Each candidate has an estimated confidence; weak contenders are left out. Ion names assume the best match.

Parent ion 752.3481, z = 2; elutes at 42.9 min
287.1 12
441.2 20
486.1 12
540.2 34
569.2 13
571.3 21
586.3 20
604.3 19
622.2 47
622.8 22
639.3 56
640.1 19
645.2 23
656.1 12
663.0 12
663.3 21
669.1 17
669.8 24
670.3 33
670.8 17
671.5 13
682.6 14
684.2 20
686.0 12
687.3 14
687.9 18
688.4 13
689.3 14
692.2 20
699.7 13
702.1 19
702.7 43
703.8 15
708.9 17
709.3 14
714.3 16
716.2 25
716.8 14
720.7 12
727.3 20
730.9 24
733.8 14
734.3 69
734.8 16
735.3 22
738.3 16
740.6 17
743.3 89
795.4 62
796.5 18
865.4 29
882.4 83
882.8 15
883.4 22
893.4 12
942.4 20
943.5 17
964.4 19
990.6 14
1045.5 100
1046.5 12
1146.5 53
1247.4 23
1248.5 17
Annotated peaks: y(4) 540.2, y(5) 639.3, y(6) 738.3, y(7) 795.4, y(8) 882.4, y(9) 1045.5, y(10) 1146.5, y(11) 1247.4, y(13)²⁺ 716.8, b(6) 622.2, b(7) 709.3, b(9) 865.4, b(10) 964.4, b(5)-H2O 441.2, b(6)-H2O 604.3, b(7)-NH3 692.2, prec-H2O²⁺ 743.3, y(5) M+1 640.1, y(7) M+1 796.5, y(9) M+1 1046.5, y(11) M+1 1248.5
Call: AGQTTYSGVVDCFR (almost certain, 99%)
Elemental formula: C64H98N18O22S; Mass error: -0.5 ppm; Backbone bonds with an ion: 9 of 13; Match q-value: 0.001; Species: Mus musculus; Precursor neutral mass: 1502.682 Da

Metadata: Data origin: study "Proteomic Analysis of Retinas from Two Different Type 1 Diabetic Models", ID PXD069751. The biological material was derived from Mus musculus. Protease for the digest: trypsin. Fragmentation was carried out by CID, with Orbitrap Eclipse as the instrument. Fragment masses are of low resolution, good to about 0.5 m/z.